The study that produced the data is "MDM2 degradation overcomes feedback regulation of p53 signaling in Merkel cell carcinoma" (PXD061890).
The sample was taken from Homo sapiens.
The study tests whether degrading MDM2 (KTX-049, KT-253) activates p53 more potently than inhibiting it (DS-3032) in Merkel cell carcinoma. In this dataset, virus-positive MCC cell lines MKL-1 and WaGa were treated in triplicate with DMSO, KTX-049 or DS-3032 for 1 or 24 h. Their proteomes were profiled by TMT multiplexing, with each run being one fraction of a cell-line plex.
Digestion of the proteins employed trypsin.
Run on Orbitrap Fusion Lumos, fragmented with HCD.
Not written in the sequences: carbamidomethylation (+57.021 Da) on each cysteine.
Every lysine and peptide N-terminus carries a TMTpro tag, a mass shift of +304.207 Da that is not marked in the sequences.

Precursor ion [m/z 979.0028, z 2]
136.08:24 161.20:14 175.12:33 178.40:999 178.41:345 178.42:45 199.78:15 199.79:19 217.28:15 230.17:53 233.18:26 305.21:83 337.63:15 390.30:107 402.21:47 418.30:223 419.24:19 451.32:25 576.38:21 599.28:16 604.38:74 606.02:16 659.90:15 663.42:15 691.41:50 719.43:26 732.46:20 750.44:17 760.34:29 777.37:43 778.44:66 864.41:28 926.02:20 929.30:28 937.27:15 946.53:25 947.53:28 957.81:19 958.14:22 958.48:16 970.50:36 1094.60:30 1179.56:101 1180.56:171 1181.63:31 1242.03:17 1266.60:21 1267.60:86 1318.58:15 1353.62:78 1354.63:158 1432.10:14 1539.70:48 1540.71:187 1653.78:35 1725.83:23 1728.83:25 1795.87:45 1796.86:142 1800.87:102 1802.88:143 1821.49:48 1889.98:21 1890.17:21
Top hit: LWSSPAFSPTCPFR [near certain]
Modified residues: only the fixed ones
Theoretical neutral mass: 1955.9888 Da
Mass error: +1.1 ppm
Share of listed intensity explained: 27%
Backbone bonds with an ion: 9 of 13
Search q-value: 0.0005
Protein match: C-myc promoter-binding protein (DENND4A, Q7Z401)
Location: 1279-1292
Protein's organism: Homo sapiens
Measured neutral mass: 1955.991 Da
Order not shown by the fragments: P5-A6, P9-C11, P12-F13
Peak annotations:
m/z 175.12: y1
m/z 419.24: y3
m/z 777.37: y6
m/z 864.41: y7
m/z 1179.56: y10
m/z 1266.60: y11
m/z 1353.62: y12
m/z 1539.70: y13
m/z 418.30: b1
m/z 604.38: b2
m/z 691.41: b3
m/z 778.44: b4
m/z 946.53: b6
m/z 402.21: y3-17
m/z 760.34: y6-17
m/z 390.30: a1
m/z 576.38: a2
m/z 663.42: a3
m/z 750.44: a4
m/z 305.21: tag ion
m/z 947.53: b6 M+1